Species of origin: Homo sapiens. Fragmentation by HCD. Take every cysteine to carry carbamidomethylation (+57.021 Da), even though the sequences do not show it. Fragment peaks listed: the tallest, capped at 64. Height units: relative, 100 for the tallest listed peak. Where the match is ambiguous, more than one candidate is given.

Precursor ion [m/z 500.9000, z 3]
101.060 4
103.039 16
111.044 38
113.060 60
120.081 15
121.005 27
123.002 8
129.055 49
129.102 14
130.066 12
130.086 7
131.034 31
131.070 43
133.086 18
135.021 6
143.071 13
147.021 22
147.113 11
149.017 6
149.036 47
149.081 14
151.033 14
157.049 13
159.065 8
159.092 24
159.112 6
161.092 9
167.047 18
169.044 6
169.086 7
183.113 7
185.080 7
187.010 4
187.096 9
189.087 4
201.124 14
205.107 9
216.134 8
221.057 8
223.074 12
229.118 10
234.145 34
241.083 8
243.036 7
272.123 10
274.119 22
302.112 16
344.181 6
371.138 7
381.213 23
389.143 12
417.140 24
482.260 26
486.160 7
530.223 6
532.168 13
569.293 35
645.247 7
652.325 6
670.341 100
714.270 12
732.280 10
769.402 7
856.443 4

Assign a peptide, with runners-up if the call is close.
LDN[Deamidated]WDSVTSTFSK (confident)

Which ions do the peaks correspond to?
y6 at 670.34, y5 at 569.29, y2 at 234.15, y4 at 482.26, DN[Deamidated]W internal at 417.14, imm. W at 159.09, y3 at 381.21, imm. F at 120.08, y1-18 at 129.10, a2 at 201.12, DN[Deamidated]WD internal at 532.17, b6-18 at 714.27, WDS internal at 389.14, y1 at 147.11, b6 at 732.28, b2 at 229.12, y2-18 at 216.13, b5 at 645.25, WDS-18 internal at 371.14, y7 at 769.40, y1-17 at 130.09, y6-18 at 652.33, b4 at 530.22, y8 at 856.44

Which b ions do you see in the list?
b2, b4, b5 and b6.

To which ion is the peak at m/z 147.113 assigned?
The signal at m/z 147.113 is annotated y1: the last residue (K), charge 1+.

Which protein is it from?
Apolipoprotein A-I (APOA1, P02647), residues 71 to 83.

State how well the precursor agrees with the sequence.
Calc. m/z 500.8999, error +0.1 ppm.